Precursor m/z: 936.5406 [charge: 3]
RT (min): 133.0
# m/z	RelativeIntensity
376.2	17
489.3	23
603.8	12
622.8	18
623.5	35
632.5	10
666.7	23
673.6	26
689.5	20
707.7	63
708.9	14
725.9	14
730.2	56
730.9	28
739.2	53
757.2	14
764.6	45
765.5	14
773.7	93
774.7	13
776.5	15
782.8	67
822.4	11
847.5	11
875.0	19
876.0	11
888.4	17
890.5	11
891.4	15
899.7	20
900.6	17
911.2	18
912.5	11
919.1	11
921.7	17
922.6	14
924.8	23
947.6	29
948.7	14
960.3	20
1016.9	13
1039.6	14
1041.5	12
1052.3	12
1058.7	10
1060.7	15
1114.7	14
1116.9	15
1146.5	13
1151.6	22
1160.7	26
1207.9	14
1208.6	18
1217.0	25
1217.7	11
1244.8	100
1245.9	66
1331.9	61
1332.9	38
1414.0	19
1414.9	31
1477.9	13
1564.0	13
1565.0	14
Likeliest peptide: K[+229.1629]PAFNLSAFGTLSPSLGNSSILK[+229.1629]
ID confidence: 75%
Other contenders: [+229.1629]-KPAFNLSAFGTLSPSLGNSSILK[+229.1629] (prob. 20%)
The doubt is over which residue is modified.
From protein: Nuclear pore complex protein Nup153 (NUP153, P49790)
Species: Homo sapiens
Measured neutral mass: 2806.600 Da
Fragment ions (best match):
376.2 → y1+
489.3 → y2+
689.5 → y4+
776.5 → y5+
890.5 → y6+
947.6 → y7+
1060.7 → y8+
1244.8 → y10+
1331.9 → y11+
666.7 → y11++
773.7 → y13++
911.2 → y16++
673.6 → b4+
1058.7 → b8+
739.2 → b12++
1564.0 → b13+
782.8 → b13++
1016.9 → b18++
764.6 → y13-H2O++
730.2 → b12-H2O++
1207.9 → b22-H2O++
1217.0 → b22++ or y22-H2O++
948.7 → y7+ 13C
1245.9 → y10+ 13C
1332.9 → y11+ 13C
1565.0 → b13+ 13C

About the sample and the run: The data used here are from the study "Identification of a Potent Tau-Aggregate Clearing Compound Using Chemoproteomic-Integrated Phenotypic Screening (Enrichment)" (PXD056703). Organism(s): Homo sapiens. Conditions of this sample: strain: SH-SY5Y; material: cell lysate; extract: streptavidin enrichment of probe-labelled proteins. The peptides come from proteins digested with trypsin. MS2 spectra: CID, acquired on Orbitrap Fusion Lumos. Fragments were measured at unit resolution, so match them within 0.5 m/z.